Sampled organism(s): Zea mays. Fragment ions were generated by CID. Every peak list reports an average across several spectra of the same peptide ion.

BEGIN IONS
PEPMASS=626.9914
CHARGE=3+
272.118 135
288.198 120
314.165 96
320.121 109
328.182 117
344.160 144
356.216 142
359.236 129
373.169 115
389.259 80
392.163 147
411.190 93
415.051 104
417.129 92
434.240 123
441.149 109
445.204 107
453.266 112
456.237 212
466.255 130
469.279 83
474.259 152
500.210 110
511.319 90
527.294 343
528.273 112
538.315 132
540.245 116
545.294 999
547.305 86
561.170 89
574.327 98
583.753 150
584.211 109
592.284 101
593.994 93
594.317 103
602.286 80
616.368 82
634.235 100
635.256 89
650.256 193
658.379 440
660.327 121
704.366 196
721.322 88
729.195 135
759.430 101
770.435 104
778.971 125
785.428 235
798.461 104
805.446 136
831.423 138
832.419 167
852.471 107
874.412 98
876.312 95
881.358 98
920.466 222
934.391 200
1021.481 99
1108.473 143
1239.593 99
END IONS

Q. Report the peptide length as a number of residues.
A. Its length is 18 residues.

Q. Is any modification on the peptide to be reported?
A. No, none to report.

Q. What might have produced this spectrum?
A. AEAAIAIGFDDFIADALR
Estimated confidence: 99%

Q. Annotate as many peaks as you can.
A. 272.118: b_3, 288.198: y_2, 320.121: internal GFD, 359.236: y_3, 456.237: b_5, 474.259: y_4, 528.273: y_5-17, 545.294: y_5, 658.379: y_6, 805.446: y_7, 831.423: y_16-17^2, 920.466: y_8, 1239.593: y_11

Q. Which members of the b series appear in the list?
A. b3 and b5.

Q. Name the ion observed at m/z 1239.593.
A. mz=1239.593; ion=y_11; description=the last 11 residues (GFDDFIADALR), charge 1+

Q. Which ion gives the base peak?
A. At m/z 545.294: y_5, corresponding to the last 5 residues (ADALR), charge 1+.